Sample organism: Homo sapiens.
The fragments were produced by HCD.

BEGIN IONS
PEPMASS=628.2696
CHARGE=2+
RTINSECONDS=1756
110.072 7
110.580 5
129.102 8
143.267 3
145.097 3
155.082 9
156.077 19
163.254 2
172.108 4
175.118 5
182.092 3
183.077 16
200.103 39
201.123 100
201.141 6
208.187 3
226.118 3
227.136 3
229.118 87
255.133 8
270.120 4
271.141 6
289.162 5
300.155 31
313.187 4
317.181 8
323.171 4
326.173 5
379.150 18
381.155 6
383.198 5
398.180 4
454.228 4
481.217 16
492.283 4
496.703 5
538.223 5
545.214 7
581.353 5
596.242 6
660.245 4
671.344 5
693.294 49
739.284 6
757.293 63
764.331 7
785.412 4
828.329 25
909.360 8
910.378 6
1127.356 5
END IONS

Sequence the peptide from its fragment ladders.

Precursor m/z 628.2696 at 2+ works out to 1254.525 Da neutral mass.

Reading from the C-terminal end, the y series starts at water plus a proton (19.018):
y1 156.077: +137.059 = H
y? 270.120: +114.043 = perhaps N, or G + G
y? 398.180: +128.060 = Q
y? 545.214: +147.034 = M(+15.99)
y? 660.245: +115.031 = D
y? 757.293: +97.048 = P
y? 828.329: +71.036 = A
MH+ exceeds the last y ion by 427.20, corresponding to an unresolved gap

From the N-terminus, the b series, with one proton (1.007) as its origin:
b2 229.118: +228.111 = a gap that fits D + L/I, or E + V, or M + P (order open)
b3 300.155: +71.037 = A

Across the two ladders, b 300.155 to the complement of y 828.329: 128.06 = Q

Result: (228.111 Da)AQAPDM[Oxidation]Q(114.043 Da)H, incomplete where a mass is shown.

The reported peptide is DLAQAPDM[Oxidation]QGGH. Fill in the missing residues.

DL weighs 228.111, for the gap of 228.111.
GG weighs 114.043, for the gap of 114.043.
Its calculated mass is 1254.530 Da, and the precursor gives 1254.525.

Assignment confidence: firm
Fragment assignments: Imm-H (110.072) | y(1) (156.077) | int(AQ-CO) (172.108) | int(AQ) (200.103) | a(2) (201.123) | b(2) (229.118) | y(3) (270.120) | int(AQA) (271.141) | b(3) (300.155) | int(LAQ) (313.187) | y(7) 2+ (379.150) | y(4)-NH3 (381.155) | y(4) (398.180) | y(5)-CH4SO (481.217) | y(5) (545.214) | y(6)-CH4SO (596.242) | y(6) (660.245) | y(7)-CH4SO (693.294) | y(7)-H2O (739.284) | y(7) (757.293) | y(8)-CH4SO (764.331) | y(8) (828.329)